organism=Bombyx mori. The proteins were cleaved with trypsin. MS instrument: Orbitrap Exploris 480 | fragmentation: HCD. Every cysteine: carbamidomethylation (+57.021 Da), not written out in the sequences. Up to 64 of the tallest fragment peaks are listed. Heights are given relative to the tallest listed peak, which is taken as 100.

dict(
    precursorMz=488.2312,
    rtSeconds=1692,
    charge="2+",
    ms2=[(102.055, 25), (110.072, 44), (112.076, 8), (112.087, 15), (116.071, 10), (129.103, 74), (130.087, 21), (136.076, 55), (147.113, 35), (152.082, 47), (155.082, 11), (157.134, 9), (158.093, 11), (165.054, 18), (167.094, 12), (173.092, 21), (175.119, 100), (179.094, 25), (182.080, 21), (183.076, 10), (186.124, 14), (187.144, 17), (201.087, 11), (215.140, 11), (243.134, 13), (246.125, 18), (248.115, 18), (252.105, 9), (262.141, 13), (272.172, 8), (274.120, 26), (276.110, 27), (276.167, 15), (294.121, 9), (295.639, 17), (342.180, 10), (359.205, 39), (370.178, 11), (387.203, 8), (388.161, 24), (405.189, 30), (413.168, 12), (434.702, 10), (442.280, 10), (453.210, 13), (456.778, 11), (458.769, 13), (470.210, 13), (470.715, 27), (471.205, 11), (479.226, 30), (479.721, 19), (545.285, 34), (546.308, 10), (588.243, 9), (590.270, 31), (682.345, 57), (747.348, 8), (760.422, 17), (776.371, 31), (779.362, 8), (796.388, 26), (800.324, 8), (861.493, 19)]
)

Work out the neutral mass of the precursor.
From (m/z − 1.00728) × 2 we get 974.448 Da.

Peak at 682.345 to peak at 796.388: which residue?
The residue matching the gap of 114.043 is asparagine (N), residue mass 114.043.

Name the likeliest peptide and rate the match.
  (ac)-HNHWPSR [85%]

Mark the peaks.
immonium H = 110.072 | immonium R-NH3 = 112.087 | a1 = 152.082 | y1-NH3 = 158.093 | y1 = 175.119 | b2-H2O = 276.110 | b2 = 294.121 | y3-NH3 = 342.180 | y3 = 359.205 | b3-H2O = 413.168 | prec-H2O²⁺ = 479.226 | prec-NH3²⁺ = 479.721 | y4 = 545.285 | y5 = 682.345 | y6-NH3 = 779.362 | y6 = 796.388

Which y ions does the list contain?
y1, y3, y4, y5 and y6.